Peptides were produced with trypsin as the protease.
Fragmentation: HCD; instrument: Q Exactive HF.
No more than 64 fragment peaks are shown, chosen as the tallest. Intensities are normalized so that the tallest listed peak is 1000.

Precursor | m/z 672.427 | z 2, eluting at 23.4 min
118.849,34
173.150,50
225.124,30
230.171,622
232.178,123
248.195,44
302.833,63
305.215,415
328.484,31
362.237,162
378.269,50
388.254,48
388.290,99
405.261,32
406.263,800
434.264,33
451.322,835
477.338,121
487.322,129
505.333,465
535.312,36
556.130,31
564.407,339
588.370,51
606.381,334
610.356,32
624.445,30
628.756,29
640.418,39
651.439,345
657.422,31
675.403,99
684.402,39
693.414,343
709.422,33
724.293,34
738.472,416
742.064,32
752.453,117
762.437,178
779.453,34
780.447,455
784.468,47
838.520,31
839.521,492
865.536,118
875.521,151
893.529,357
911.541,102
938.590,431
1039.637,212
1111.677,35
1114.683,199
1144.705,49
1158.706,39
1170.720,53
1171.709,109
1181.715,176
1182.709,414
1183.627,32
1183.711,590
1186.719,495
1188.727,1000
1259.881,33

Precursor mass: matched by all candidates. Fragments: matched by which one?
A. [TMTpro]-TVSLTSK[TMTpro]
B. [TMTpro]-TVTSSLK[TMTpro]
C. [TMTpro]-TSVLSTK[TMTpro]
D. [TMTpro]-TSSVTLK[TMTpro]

B = [TMTpro]-TVTSSLK[TMTpro].

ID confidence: 99%
What each peak is:
mz,ion
305.22,whole tag
378.27,a1
406.26,b1
451.32,y1
477.34,a2
487.32,b2-H2O
505.33,b2
564.41,y2
588.37,b3-H2O
606.38,b3
651.44,y3
675.40,b4-H2O
693.41,b4
738.47,y4
752.45,a5
762.44,b5-H2O
780.45,b5
839.52,y5
865.54,a6
875.52,b6-H2O
893.53,b6
938.59,y6